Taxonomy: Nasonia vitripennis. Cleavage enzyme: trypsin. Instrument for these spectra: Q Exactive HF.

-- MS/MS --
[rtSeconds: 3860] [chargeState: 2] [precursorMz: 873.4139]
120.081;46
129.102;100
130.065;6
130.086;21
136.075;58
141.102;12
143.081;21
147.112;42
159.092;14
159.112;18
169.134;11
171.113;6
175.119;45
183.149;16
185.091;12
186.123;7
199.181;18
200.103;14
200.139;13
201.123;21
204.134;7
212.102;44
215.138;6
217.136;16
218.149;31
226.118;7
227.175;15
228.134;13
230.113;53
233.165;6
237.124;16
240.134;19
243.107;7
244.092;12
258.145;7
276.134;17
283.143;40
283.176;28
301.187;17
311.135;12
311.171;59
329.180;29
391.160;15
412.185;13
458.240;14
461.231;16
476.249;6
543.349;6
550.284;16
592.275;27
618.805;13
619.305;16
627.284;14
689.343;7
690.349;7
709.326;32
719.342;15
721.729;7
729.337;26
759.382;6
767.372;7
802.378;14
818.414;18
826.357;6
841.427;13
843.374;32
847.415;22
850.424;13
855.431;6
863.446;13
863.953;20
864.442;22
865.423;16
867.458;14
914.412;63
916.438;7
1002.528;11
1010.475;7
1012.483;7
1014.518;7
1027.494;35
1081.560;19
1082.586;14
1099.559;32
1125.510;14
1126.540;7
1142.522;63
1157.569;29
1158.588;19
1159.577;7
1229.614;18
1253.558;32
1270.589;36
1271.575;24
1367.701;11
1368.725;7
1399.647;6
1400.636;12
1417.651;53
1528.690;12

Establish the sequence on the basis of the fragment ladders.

The precursor ion (m/z 873.4139, charge 2+) has a neutral mass of 1744.813 Da.

Reading the y ions from the C-terminus, with water plus a proton (19.018) as the start:
y1 147.112: +128.094 = K
y2 218.149: +71.037 = A
y4 461.231: +243.082 = perhaps D + Q, or E + N, or G + W (order unknown)
y5 592.275: +131.044 = M
y6 729.337: +137.062 = H
y7 843.374: +114.037 = N
y8 914.412: +71.038 = A
y9 1027.494: +113.082 = L/I
y10 1142.522: +115.028 = D
y11 1270.589: +128.067 = Q
y12 1417.651: +147.062 = F
Spacing between the final y ion and MH+: 328.17 = a gap, left open

b series, read from the N-terminus, beginning at a proton (1.007):
b2 143.081: +142.074 = a mass that would fit A + A
b3 230.113: +87.032 = S
b4 329.180: +99.067 = V
b5 476.249: +147.069 = F
b7 719.342: +243.093 = perhaps D + Q, or E + N, or G + W (order unknown)
b ion 1399.647: +680.305 = a gap, left open
b ion 1528.690: +129.043 = E
Last b ion to whole peptide (MH+, less water): 199.12 = perhaps A + K (order unknown)

Across the two ladders, b 1399.647 to the complement of y 461.231: 114.05 = N

Result: [gap 142.074]SVFQDLANHMNEAK, incomplete where a mass is shown. L stands for leucine or isoleucine, which have the same mass.

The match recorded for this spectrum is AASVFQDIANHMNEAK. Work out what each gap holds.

142.074 Da is AA, whose residues add up to 142.074.
The whole peptide comes to 1744.820 Da, against 1744.813 measured.

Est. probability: 99%
Annotation: 120.081: imm F; 129.102: y1-H2O; 130.086: y1-NH3; 143.081: b2; 147.112: y1; 200.139: y2-H2O; 201.123: y2-NH3; 212.102: b3-H2O; 218.149: y2; 230.113: b3; 240.134: ASV-H2O internal; 244.092: QD internal; 258.145: ASV internal; 276.134: FQ internal; 301.187: a4; 311.171: b4-H2O; 329.180: b4; 391.160: FQD internal; 458.240: b5-H2O; 461.231: y4; 476.249: b5; 592.275: y5; 627.284: y11-NH3++; 709.326: y12++; 719.342: b7; 729.337: y6; 802.378: y14++; 826.357: y7-NH3; 843.374: y7; 914.412: y8; 1010.475: y9-NH3; 1027.494: y9; 1125.510: y10-NH3; 1142.522: y10; 1253.558: y11-NH3; 1270.589: y11; 1399.647: b13; 1400.636: y12-NH3; 1417.651: y12; 1528.690: b14